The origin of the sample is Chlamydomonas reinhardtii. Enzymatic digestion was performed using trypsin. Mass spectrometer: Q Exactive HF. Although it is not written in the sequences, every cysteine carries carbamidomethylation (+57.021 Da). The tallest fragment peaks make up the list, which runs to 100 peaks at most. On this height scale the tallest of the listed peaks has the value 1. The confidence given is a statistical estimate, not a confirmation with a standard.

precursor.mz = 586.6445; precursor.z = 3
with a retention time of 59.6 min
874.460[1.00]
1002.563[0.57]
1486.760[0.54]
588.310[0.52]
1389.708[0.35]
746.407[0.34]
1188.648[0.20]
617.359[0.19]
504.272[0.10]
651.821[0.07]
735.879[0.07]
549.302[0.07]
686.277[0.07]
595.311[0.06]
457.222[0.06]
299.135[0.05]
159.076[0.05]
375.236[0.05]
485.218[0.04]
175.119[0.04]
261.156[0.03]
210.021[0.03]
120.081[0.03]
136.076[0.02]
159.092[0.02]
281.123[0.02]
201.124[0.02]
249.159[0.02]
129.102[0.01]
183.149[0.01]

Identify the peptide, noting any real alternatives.
SALPSNWKQELESLR 99%

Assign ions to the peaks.
b2 159.076; imm W 159.092; y1 175.119; internal SL 201.124; internal PSN-H2O 281.123; internal PSN 299.135; y3 375.236; internal PSNW 485.218; y4 504.272; y5 617.359; b13++ 735.879; y6 746.407; y7 874.460; y8 1002.563; y9 1188.648; y11 1389.708; y12 1486.760